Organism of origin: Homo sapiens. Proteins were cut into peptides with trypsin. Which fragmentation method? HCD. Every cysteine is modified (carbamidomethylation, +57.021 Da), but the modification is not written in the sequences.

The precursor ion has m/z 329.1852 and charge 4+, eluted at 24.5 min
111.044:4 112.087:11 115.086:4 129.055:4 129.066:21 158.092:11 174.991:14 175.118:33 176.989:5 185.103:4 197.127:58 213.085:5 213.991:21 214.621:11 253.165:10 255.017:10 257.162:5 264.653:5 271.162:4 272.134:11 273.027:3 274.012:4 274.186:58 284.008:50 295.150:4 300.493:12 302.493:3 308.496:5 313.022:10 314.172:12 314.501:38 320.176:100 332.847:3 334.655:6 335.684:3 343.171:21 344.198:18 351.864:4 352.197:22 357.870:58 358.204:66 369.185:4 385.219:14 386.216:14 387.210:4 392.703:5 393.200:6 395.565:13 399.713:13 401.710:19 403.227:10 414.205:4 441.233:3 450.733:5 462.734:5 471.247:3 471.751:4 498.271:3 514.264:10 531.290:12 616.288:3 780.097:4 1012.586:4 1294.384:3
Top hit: EIIRDRQEVR, probability 0.99
Formula: C54H96N20O18
Theoretical neutral mass: 1312.7211 Da
Matched intensity: 53%
Backbone bonds with an ion: 9 of 9
Protein match: Testis-expressed protein 9 (TEX9, Q8N6V9)
Protein positions: 59-68
Protein's organism: Homo sapiens
Explained peaks: 175.12 -> y1, 274.19 -> y2, 403.23 -> y3, 531.29 -> y4, 344.20 -> y5++, 401.71 -> y6++, 320.18 -> y7+++, 357.87 -> y8+++, 395.57 -> y9+++, 314.17 -> b5++, 158.09 -> y1-NH3, 257.16 -> y2-NH3, 385.22 -> y3-H2O, 514.26 -> y4-NH3, 335.68 -> y5-NH3++, 392.70 -> y6-H2O++, 393.20 -> y6-NH3++, 471.25 -> y7-NH3++, 272.13 -> internal RD, 414.21 -> internal RQE, 112.09 -> imm. R-NH3, 358.20 -> y8+++ 13C, 471.75 -> y7-NH3++ 13C